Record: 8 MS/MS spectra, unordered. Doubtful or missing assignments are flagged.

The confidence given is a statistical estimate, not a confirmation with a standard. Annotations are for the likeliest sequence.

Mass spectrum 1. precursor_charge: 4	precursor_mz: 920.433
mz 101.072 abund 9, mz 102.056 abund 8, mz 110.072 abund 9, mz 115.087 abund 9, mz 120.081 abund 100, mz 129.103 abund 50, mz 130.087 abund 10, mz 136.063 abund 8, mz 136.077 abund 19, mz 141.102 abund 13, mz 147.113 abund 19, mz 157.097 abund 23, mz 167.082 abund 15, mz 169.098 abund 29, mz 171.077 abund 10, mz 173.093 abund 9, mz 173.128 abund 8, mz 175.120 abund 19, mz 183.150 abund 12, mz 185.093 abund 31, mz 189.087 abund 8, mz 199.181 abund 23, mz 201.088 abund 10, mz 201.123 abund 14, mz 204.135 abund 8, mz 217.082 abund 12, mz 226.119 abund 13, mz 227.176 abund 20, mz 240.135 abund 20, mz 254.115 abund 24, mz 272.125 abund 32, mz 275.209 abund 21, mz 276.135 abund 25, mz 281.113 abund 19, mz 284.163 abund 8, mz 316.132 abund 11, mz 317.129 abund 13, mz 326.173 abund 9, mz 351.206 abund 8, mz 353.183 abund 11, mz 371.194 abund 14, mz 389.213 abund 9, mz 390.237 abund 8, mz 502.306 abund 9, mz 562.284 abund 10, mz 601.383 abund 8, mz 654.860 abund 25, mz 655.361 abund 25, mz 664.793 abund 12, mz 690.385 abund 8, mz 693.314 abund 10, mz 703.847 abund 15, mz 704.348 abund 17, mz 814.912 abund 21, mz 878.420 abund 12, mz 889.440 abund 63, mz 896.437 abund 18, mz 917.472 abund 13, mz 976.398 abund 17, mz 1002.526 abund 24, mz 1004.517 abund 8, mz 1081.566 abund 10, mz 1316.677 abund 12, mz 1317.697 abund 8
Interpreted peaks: 147.11 is y1 +K, 275.21 is y2 +K, 390.24 is y3 +D, 562.28 is y5 +GD, 690.39 is y6 +K, 704.35 is y13^2+, 227.18 is b2 +LI, 502.31 is b4 +FQ, 1004.52 is b9, 129.10 is y1-H2O, 130.09 is y1-NH3, 814.91 is y16-H2O^2+, 199.18 is a2, 240.14 is internal PAA, 254.12 is internal SPS-H2O, 272.13 is internal SPS, 317.13 is internal VC[Carbamidomethyl]G, 101.07 is imm. Q, 102.06 is imm. E, 120.08 is imm. F
Top candidate: LIFQVC[Carbamidomethyl]GVSS[Phospho]PSPSSESSTPAATSDDVSIKGDDKK selected as M+2 (prob. 15%); else LIFQVC[Carbamidomethyl]GVSSPSPSSESSTPAATSDDVS[Phospho]IKGDDKK selected as M+2 (prob. 15%); else LIFQVC[Carbamidomethyl]GVSSPS[Phospho]PSSESSTPAATSDDVSIKGDDKK selected as M+2 (prob. 15%); else LIFQVC[Carbamidomethyl]GVSSPSPSSESSTPAATS[Phospho]DDVSIKGDDKK selected as M+2 (prob. 10%); else another sequence or form (prob. 45%)

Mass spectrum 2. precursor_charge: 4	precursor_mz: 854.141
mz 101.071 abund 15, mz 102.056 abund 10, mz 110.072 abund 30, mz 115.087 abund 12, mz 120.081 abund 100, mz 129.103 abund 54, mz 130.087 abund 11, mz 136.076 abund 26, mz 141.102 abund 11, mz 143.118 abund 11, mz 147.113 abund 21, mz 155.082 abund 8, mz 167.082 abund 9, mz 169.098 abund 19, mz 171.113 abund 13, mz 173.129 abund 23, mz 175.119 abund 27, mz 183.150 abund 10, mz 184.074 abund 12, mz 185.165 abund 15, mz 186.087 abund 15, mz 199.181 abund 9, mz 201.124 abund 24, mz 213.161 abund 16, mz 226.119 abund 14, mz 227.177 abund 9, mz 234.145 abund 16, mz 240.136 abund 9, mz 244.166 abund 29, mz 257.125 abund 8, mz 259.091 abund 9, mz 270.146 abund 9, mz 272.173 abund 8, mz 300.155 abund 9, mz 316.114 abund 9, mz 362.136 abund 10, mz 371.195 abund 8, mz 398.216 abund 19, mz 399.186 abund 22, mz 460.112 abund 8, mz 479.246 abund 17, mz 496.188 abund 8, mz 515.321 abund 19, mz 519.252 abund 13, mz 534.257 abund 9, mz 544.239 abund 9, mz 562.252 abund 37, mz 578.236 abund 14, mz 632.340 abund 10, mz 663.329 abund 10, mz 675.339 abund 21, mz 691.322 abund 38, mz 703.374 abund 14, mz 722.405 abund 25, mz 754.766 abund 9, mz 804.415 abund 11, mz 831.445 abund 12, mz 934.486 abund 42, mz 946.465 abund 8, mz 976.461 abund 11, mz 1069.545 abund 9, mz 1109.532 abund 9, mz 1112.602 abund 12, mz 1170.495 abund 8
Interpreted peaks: 147.11 is y1 +K, 234.15 is y2 +S, 515.32 is y5 +PAL, 831.45 is y9, 1112.60 is y12 +PPS, 129.10 is y1-H2O, 130.09 is y1-NH3, 201.12 is y4-NH3^2+, 257.13 is internal ANA, 300.16 is internal LAD, 371.20 is internal LADA, 110.07 is imm. H, 120.08 is imm. F
Top candidate: GNDS[Phospho]VSHANAFSLLADAGDHPGSPPSASASPALSK selected as M+1 (prob. 15%); else GNDSVS[Phospho]HANAFSLLADAGDHPGSPPSASASPALSK selected as M+1 (prob. 10%); else GNDSVSHANAFS[Phospho]LLADAGDHPGSPPSASASPALSK selected as M+1 (prob. 5%); else GNDSVSHANAFSLLADAGDHPGS[Phospho]PPSASASPALSK selected as M+1 (prob. 5%); else another sequence or form (prob. 65%)

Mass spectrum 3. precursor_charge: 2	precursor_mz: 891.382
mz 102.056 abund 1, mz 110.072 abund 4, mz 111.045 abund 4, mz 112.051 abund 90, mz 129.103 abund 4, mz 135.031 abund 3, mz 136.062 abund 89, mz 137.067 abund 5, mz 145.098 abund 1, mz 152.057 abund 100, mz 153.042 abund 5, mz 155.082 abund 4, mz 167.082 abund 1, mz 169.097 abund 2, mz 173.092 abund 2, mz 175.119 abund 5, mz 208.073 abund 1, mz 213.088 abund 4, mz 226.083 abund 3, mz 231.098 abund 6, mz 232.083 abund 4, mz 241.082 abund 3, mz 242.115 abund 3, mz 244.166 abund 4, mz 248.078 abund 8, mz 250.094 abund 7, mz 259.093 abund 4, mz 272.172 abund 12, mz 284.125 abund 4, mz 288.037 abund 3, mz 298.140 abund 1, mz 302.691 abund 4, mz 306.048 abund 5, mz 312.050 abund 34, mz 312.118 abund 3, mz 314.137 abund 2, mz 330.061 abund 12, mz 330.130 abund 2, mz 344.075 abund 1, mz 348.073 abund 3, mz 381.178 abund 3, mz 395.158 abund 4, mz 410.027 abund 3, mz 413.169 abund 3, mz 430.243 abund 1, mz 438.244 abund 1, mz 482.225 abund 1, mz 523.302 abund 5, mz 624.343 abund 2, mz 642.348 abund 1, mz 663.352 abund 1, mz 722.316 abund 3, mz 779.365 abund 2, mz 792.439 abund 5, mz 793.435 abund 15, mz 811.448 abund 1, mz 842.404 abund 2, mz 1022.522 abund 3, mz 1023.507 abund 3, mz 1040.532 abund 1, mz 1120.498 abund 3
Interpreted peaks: 244.17 is y2 +PK, 722.32 is y6, 1120.50 is y10, 259.09 is b2 +EE, 330.13 is b3 +A, 129.10 is y1-H2O, 1022.52 is y10-H3PO4, 241.08 is b2-H2O, 312.12 is b3-H2O, 413.17 is b4-H2O, 102.06 is a1, 231.10 is a2
Top candidate: EEATETPAETPAET[Phospho]PK selected as M+1 (prob. 35%); else EEATET[Phospho]PAETPAETPK selected as M+1 (prob. 20%); else EEATETPAET[Phospho]PAETPK selected as M+1 (prob. 15%); else EEAT[Phospho]ETPAETPAETPK selected as M+1 (prob. 5%); else another sequence or form (prob. 25%)

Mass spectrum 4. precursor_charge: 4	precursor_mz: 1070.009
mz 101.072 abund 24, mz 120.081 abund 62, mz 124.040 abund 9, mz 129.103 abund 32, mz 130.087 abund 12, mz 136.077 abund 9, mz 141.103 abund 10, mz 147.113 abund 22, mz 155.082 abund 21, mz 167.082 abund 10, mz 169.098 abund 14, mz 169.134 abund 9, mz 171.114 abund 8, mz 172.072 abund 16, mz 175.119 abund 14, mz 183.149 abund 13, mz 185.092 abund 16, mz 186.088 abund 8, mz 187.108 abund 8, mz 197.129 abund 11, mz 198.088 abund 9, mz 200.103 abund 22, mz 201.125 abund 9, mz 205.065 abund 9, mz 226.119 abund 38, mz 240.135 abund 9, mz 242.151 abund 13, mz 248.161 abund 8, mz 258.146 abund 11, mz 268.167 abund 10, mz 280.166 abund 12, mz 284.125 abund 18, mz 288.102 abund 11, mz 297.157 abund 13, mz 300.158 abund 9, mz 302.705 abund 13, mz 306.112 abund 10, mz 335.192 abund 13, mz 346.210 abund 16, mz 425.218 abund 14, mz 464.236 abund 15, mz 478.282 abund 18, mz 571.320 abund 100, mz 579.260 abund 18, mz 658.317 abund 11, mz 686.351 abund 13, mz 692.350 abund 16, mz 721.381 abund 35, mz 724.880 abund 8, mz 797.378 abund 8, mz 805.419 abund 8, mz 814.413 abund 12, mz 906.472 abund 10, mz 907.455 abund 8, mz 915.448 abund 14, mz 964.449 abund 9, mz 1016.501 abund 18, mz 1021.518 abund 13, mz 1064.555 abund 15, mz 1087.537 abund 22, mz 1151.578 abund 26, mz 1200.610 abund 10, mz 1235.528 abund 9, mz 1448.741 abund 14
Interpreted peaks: 147.11 is y1 +K, 248.16 is y2 +T, 335.19 is y3 +S, 464.24 is y4 +E, 579.26 is y5 +D, 692.35 is y6 +L, 805.42 is y7 +L, 906.47 is y8 +T, 1064.56 is y10 +GT, 1151.58 is y11 +S, 1448.74 is y14 +PSI, 724.88 is y14^2+, 964.45 is y18^2+, 300.16 is b3 +IEG, 129.10 is y1-H2O, 130.09 is y1-NH3, 915.45 is y18-H3PO4^2+, 240.14 is internal ISG-H2O, 258.15 is internal ISG, 288.10 is internal GM[Oxidation]T-H2O, 306.11 is internal GM[Oxidation]T, 101.07 is imm. Q, 136.08 is imm. Y
Top candidate: IEGGDIEQ[Deamidated]VKGM[Oxidation]TYTIDALLGQNS[Phospho]PTPSISGTTLLDESTK (prob. 25%); else IEGGDIEQVKGM[Oxidation]TYTIDALLGQNS[Phospho]PTPSISGTTLLDESTK selected as M+1 (prob. 25%); else IEGGDIEQVKGM[Oxidation]TYTIDALLGQ[Deamidated]NS[Phospho]PTPSISGTTLLDESTK (prob. 15%); else IEGGDIEQVKGM[Oxidation]TYTIDALLGQN[Deamidated]S[Phospho]PTPSISGTTLLDESTK (prob. 10%); else another sequence or form (prob. 25%)

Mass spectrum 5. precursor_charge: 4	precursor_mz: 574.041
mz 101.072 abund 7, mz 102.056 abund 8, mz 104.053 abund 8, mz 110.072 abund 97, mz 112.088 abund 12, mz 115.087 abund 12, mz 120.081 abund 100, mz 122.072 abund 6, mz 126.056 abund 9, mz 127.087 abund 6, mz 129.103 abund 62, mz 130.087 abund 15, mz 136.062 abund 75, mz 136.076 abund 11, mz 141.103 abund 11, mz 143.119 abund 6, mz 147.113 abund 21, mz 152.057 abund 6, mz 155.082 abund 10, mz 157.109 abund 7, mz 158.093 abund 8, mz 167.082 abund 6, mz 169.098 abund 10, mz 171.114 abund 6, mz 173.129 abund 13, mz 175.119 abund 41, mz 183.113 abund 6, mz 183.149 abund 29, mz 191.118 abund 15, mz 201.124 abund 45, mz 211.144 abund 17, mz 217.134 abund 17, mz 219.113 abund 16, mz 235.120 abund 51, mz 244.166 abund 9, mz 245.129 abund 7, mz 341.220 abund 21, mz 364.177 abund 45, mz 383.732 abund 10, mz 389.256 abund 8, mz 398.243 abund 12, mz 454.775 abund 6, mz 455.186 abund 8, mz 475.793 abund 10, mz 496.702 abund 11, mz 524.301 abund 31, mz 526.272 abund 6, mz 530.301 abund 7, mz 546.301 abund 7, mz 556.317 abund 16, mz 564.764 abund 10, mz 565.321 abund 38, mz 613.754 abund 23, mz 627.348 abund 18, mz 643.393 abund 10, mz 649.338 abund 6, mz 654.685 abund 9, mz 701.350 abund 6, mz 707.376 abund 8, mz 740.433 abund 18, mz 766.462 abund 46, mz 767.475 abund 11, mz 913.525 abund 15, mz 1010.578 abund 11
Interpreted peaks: 147.11 is y1 +K, 244.17 is y2 +P, 341.22 is y3 +P, 171.11 is y3^2+, 398.24 is y4 +G, 556.32 is y6 +SA, 627.35 is y7 +A, 740.43 is y8 +I, 475.79 is y10^2+ +PL, 235.12 is b2 +PH, 455.19 is b8^2+, 129.10 is y1-H2O, 130.09 is y1-NH3, 496.70 is b9-H2O^2+, 613.75 is b11-H2O^2+, 102.06 is imm. E, 110.07 is imm. H, 120.08 is imm. F
Top candidate: PHS[Phospho]AHLGETFSVPLIASAGPPK (prob. 70%); else PHSAHLGETFS[Phospho]VPLIASAGPPK (prob. 10%); else PHSAHLGET[Phospho]FSVPLIASAGPPK (prob. 10%)

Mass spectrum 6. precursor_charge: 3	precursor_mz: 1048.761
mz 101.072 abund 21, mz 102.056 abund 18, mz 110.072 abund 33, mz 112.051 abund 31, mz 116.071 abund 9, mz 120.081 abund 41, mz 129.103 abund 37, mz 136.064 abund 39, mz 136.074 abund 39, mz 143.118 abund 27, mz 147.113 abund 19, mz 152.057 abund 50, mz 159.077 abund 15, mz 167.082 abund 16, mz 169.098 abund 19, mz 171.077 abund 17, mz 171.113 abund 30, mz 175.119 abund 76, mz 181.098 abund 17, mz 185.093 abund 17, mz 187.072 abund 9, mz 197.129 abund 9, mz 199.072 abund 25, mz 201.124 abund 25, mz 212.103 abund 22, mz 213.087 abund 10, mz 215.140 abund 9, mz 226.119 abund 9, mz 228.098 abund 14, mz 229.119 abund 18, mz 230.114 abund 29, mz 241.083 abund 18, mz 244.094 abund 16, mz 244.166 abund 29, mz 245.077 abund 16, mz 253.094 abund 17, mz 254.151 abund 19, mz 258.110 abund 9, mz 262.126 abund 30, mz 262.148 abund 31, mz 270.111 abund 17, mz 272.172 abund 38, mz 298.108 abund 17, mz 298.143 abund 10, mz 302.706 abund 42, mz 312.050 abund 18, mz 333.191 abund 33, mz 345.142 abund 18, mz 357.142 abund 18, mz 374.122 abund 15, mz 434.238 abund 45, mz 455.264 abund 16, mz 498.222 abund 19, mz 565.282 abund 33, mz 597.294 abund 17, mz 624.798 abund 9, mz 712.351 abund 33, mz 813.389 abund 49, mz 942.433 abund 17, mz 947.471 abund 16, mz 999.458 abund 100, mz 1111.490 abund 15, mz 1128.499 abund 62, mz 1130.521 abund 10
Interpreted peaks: 175.12 is y1 +R, 262.15 is y2 +S, 333.19 is y3 +A, 434.24 is y4 +T, 565.28 is y5 +M, 712.35 is y6 +F, 813.39 is y7 +T, 942.43 is y8 +E, 999.46 is y9 +G, 1128.50 is y10 +E, 171.11 is b2 +GL, 1111.49 is y10-NH3, 254.15 is b3-H2O, 498.22 is b5-NH3, 143.12 is a2, 244.17 is a3, 159.08 is internal SA, 187.07 is internal EG, 197.13 is internal LT-H2O, 201.12 is internal DI-CO, 212.10 is internal TQ-H2O, 215.14 is internal LT, 229.12 is internal DI, 230.11 is internal TQ, 244.09 is internal QD, 245.08 is internal DE, 345.14 is internal TQD, 374.12 is internal DEE, 101.07 is imm. Q, 102.06 is imm. E, 120.08 is imm. F
Top candidate: GLTQDEEDEDDITSAS[Phospho]EVEGETFMTASR selected as M+2 (prob. 50%); else GLTQDEEDEDDITS[Phospho]ASEVEGETFMTASR selected as M+2 (prob. 20%); else GLTQDEEDEDDIT[Phospho]SASEVEGETFMTASR selected as M+2 (prob. 10%); else GLT[Phospho]QDEEDEDDITSASEVEGETFMTASR selected as M+2 (prob. 5%)

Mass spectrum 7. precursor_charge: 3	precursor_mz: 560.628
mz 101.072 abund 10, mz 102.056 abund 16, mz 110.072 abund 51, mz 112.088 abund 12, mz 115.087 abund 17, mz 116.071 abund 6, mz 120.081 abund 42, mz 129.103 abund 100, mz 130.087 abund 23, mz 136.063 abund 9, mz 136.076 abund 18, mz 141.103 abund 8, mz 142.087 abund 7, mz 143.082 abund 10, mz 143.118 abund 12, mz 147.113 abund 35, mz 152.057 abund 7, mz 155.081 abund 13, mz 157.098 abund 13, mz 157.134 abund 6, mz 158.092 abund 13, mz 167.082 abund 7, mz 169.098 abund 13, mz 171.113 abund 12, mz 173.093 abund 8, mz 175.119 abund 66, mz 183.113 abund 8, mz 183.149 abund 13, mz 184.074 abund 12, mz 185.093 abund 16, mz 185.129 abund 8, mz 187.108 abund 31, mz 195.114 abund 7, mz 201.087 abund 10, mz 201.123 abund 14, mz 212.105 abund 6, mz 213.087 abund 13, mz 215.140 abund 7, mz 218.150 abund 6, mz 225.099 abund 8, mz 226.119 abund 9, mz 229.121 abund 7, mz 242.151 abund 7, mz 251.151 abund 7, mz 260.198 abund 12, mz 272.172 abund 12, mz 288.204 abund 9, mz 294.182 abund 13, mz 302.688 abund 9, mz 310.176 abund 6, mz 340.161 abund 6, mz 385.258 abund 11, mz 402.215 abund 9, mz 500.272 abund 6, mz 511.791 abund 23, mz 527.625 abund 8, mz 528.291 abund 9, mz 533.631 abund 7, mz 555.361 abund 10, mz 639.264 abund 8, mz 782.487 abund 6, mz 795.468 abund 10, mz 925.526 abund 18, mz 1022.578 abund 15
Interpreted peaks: no assignments
Top candidate: no reliable match

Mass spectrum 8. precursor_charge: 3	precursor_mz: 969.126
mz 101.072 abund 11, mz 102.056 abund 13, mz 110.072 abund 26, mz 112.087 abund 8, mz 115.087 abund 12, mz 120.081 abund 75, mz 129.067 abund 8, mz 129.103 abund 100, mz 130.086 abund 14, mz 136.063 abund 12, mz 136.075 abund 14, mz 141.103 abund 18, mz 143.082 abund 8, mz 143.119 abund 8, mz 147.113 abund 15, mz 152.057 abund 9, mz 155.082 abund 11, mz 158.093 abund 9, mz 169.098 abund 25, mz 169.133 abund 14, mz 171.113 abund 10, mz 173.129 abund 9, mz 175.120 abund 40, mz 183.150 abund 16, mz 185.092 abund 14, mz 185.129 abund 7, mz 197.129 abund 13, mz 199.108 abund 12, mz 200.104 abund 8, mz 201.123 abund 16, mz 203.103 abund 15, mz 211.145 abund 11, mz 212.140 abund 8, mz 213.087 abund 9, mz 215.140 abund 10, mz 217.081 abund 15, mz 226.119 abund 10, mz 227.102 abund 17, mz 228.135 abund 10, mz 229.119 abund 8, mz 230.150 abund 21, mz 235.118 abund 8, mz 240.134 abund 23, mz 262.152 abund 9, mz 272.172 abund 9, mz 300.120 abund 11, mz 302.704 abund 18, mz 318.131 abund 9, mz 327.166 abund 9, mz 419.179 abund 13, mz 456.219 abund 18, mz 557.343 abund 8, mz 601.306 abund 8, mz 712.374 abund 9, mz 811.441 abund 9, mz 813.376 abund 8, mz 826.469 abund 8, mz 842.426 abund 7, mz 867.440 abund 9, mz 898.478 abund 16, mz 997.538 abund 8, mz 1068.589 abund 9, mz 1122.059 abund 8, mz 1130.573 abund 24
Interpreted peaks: 175.12 is y1 +R, 203.10 is b2 +TT, 318.13 is b3 +D, 419.18 is b4 +T, 813.38 is b15^2+, 158.09 is y1-NH3, 456.22 is y4-H3PO4, 712.37 is y6-H3PO4, 811.44 is y7-H3PO4, 898.48 is y8-H3PO4, 997.54 is y9-H3PO4, 1068.59 is y10-H3PO4, 1130.57 is y21-H3PO4^2+, 185.09 is b2-H2O, 300.12 is b3-H2O, 101.07 is imm. Q, 102.06 is imm. E, 110.07 is imm. H, 112.09 is imm. R-NH3
Top candidate: TTDTKPTDVDTPHSELAVSVQKPDS[Phospho]R selected as M+1 (prob. 85%); else TTDTKPTDVDTPHSELAVS[Phospho]VQKPDSR selected as M+1 (prob. 5%)

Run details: The material is from Neurospora crassa. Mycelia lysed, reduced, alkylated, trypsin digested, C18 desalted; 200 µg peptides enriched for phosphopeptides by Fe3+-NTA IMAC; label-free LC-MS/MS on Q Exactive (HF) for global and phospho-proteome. The sample was digested using trypsin.